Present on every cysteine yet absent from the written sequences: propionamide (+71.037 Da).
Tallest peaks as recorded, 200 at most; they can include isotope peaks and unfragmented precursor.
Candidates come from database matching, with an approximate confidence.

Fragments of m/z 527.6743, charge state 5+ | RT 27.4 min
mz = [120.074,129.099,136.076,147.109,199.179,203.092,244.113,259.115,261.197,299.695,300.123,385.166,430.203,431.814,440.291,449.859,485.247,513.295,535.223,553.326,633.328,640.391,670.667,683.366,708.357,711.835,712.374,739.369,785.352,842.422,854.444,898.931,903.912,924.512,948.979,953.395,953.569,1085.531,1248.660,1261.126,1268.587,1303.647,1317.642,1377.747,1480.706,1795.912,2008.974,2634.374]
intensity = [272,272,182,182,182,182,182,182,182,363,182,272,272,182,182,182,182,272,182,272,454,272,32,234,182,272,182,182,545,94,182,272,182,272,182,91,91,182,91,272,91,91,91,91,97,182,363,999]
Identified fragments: 633.328: y6, 785.352: y13^2, 2008.974: y18, 1261.126: y22^2, 244.113: y5-H2O^2, 136.076: imm Y
Best candidate: IKPCIGGVILFHETMYQKADDGK [uncertain, 60%]; anything else [uncertain, 40%]
Neutral mass: 2633.335 Da

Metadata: The sample derives from Dicentrarchus labrax. Experimental condition: run type: pooled QC. Protein digestion was performed with trypsin. For these measurements the instrument was TripleTOF 5600.